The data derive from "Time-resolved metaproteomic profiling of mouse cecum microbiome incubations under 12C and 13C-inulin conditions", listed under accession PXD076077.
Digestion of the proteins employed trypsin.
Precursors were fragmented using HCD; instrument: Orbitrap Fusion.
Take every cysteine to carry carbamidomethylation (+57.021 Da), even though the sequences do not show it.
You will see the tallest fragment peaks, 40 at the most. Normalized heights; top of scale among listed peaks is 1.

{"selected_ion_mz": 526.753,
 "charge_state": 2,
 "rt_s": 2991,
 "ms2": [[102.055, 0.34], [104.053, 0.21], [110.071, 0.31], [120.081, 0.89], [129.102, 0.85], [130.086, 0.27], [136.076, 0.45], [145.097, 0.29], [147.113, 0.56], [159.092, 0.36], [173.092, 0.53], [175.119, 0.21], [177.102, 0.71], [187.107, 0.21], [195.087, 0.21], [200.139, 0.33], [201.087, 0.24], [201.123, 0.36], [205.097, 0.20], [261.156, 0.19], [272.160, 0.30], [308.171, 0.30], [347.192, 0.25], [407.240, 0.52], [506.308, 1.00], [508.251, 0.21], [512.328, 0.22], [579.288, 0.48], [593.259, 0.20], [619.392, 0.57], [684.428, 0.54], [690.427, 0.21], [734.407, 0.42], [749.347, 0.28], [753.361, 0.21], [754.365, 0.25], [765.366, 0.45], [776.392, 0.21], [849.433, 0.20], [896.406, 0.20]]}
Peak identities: y1 +R = 175.119, y4 +FGE = 508.251, y5 +A = 579.288, y6 +W = 765.366, y7 +M = 896.406, b7 = 749.347, a2 = 129.102, imm(E) = 102.055, imm(M) = 104.053, imm(F) = 120.081, imm(W) = 159.092
Candidates:
1. GVMWAFGER [near certain]
Chemical formula: C48H69N13O12S; Theoretical neutral mass: 1051.4909 Da; Intensity explained: 30%; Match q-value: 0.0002; Residues the ladder does not order: G1-V2, F6-G7